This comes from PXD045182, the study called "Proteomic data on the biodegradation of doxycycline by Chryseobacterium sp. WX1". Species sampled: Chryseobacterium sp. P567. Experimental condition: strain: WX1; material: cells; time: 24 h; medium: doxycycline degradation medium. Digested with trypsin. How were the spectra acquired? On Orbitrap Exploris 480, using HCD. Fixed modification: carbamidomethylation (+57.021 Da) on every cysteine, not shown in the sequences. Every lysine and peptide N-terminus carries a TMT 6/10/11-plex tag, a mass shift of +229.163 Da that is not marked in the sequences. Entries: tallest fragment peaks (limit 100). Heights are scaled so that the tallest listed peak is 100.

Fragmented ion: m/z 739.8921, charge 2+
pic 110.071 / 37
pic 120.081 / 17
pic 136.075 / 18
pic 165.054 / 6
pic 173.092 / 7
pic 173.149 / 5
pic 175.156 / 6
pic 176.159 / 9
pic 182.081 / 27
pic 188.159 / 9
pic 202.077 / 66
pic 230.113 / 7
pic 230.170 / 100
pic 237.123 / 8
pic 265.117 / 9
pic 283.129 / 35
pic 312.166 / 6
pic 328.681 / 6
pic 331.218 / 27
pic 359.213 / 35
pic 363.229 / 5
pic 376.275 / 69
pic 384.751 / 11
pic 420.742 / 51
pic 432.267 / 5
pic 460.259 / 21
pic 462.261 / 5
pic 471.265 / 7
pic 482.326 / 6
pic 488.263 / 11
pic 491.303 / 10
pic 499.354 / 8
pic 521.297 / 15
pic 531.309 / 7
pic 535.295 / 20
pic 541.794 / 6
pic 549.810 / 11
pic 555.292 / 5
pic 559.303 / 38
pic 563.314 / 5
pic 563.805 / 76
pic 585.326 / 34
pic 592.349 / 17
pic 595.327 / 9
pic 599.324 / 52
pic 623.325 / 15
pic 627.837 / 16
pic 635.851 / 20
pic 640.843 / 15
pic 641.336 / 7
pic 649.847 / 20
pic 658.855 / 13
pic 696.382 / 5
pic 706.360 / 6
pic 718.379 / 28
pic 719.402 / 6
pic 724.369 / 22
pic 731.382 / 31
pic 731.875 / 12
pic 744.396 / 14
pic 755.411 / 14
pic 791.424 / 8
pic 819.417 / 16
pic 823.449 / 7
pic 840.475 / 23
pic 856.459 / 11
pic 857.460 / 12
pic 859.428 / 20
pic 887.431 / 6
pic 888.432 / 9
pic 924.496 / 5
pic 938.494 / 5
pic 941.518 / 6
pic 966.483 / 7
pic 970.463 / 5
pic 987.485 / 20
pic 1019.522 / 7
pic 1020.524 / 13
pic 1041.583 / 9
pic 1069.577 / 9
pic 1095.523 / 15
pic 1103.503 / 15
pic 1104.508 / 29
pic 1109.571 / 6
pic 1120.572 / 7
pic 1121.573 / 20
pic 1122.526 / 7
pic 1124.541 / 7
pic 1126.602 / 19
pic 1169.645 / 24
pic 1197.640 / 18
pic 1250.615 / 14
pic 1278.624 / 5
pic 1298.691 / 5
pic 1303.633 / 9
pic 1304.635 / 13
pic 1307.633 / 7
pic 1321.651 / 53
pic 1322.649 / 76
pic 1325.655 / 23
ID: ETYTYTDK
Probability: 99%
Modifications: only the fixed ones
Chemical formula: C61[13C]8H105N11[15N]2O22
Precursor mass error: -0.7 ppm
Matched intensity: 26%
Bond coverage: 7 of 7
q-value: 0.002
Measured neutral mass: 1477.770 Da
Stretches of unproven order: none
Peak annotations: 376.275: y1 | 491.303: y2 | 592.349: y3 | 755.411: y4 | 856.459: y5 | 1019.522: y6 | 1120.572: y7 | 359.213: b1 | 460.259: b2 | 623.325: b3 | 724.369: b4 | 887.431: b5 | 1103.503: b7 | 706.360: b4-H2O | 970.463: b6-H2O | 331.218: a1 | 432.267: a2 | 595.327: a3 | 731.382: prec-NH3++ | 136.075: Y immonium | 230.170: cleaved tag